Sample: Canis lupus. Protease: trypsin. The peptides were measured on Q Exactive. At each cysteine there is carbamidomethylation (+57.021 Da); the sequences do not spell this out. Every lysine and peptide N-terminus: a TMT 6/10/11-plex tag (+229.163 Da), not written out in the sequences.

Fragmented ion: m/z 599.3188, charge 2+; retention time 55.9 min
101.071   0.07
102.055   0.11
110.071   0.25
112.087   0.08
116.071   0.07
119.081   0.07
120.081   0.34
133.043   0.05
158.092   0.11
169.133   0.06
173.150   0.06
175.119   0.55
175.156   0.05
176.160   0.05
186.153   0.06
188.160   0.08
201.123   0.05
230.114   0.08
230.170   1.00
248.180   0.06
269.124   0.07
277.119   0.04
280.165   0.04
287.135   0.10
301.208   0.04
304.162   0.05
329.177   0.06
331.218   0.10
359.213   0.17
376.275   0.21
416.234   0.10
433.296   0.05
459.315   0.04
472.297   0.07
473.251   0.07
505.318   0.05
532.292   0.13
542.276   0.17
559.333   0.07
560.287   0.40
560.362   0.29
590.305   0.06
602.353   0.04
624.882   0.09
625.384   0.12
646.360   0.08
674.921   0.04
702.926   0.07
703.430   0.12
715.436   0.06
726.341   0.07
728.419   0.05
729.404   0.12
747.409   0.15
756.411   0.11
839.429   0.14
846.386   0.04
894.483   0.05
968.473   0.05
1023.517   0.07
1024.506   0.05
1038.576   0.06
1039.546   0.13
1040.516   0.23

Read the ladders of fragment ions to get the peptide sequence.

The 2+ precursor at m/z 599.3188 corresponds to a neutral mass of 1196.623 Da.

The y ions, taken from the C-terminus, build up from water plus a proton (19.018):
y1 175.119: +156.101 = R
y2 304.162: +129.043 = E
y(n) 726.341: +422.179 = a gap (residues unknown)
y(n) 839.429: +113.088 = L/I
What remains between the final y ion and the whole peptide (MH+)? 358.20 = E with the terminal +229.16

b series, read from the N-terminus, beginning at a proton (1.007):
b1 359.213: +358.206 = E with the terminal +229.16
b2 472.297: +113.084 = L/I
b3 559.333: +87.036 = S
b4 646.360: +87.027 = S
b5 747.409: +101.049 = T
b6 894.483: +147.074 = F
b7 1023.517: +129.034 = E
MH+ - H2O - last b ion: 156.10 = R

The peptide matched here is EISSTFER; its mass is calculated as 1196.624 Da. Caveat: nothing in these steps tells L from I.

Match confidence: very strong, 99%
Peak assignments: {"y1": 175.119, "y2": 304.162, "y6": 726.341, "y7": 839.429, "b1": 359.213, "b2": 472.297, "b3": 559.333, "b4": 646.360, "b5": 747.409, "b6": 894.483, "b7": 1023.517, "y1-NH3": 158.092, "y2-NH3": 287.135, "b5-H2O": 729.404, "a1": 331.218, "E immonium": 102.055, "R-NH3 immonium": 112.087, "F immonium": 120.081, "cleaved tag": 230.170}